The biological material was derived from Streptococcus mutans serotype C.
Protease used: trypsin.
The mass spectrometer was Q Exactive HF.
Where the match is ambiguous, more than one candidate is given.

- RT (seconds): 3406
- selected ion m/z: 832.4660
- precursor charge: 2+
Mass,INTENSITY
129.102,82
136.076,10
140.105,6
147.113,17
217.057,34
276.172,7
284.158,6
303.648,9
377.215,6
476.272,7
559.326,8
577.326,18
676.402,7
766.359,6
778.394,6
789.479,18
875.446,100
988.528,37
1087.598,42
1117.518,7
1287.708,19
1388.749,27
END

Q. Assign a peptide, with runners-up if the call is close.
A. KFTSIVLPNSTSIEK (prob. 0.99)

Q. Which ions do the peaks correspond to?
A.
| m/z | ion |
|---|---|
| 875.45 | y8 |
| 129.10 | y1-H2O |
| 1087.60 | b10 |
| 988.53 | y9 |
| 1388.75 | y13 |
| 1287.71 | y12 |
| 789.48 | b7 |
| 577.33 | b5 |
| 147.11 | y1 |
| 559.33 | b5-H2O |
| 476.27 | y4 |
| 276.17 | b2 |
| 676.40 | b6 |
| 778.39 | y7 |
| 377.22 | b3 |